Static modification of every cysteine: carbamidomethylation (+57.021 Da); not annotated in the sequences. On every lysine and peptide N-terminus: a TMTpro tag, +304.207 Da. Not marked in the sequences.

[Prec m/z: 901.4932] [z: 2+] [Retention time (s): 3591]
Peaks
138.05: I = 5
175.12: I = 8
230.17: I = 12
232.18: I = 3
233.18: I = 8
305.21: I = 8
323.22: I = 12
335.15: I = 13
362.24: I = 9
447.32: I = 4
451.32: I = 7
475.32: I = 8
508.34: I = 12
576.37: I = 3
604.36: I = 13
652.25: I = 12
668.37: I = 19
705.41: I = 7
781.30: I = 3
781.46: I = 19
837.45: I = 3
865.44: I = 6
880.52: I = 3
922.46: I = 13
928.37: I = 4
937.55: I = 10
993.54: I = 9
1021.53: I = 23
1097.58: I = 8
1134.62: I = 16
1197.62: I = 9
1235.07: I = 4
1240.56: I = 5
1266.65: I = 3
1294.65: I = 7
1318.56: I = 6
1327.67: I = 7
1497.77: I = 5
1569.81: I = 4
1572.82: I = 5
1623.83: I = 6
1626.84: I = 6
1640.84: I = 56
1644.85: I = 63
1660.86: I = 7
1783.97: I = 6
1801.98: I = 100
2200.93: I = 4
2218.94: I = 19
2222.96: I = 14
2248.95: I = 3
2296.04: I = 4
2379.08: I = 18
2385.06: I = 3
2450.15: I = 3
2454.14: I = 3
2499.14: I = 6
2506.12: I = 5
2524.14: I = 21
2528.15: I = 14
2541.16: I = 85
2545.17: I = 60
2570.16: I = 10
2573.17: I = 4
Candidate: GIETCGVLCGK
Estimated confidence: 99%
Next best: none
Mods: only the fixed ones; Molecular formula: C64[13C]14H134N16[15N]4O23S2; Calculated monoisotopic mass: 1800.9723 Da; Matched intensity: 37%; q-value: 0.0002; Protein: STAM-binding protein (Stambp, Q8R424); Location: 278-288; Precursor neutral mass: 1800.972 Da; Residues the ladder does not order: none
Peak assignments:
- 451.32: y1
- 508.34: y2
- 668.37: y3
- 781.46: y4
- 880.52: y5
- 937.55: y6
- 1097.58: y7
- 1327.67: y9
- 362.24: b1
- 475.32: b2
- 604.36: b3
- 705.41: b4
- 865.44: b5
- 922.46: b6
- 1021.53: b7
- 1134.62: b8
- 1294.65: b9
- 447.32: a2
- 576.37: a3
- 837.45: a5
- 993.54: a7
- 1266.65: a9
- 1801.98: precursor
- 305.21: tag ion

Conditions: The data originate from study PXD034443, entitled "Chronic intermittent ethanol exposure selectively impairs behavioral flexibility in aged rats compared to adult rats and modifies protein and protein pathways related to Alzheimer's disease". This one is from Rattus norvegicus. The digestion used trypsin. Acquired on Q Exactive HF.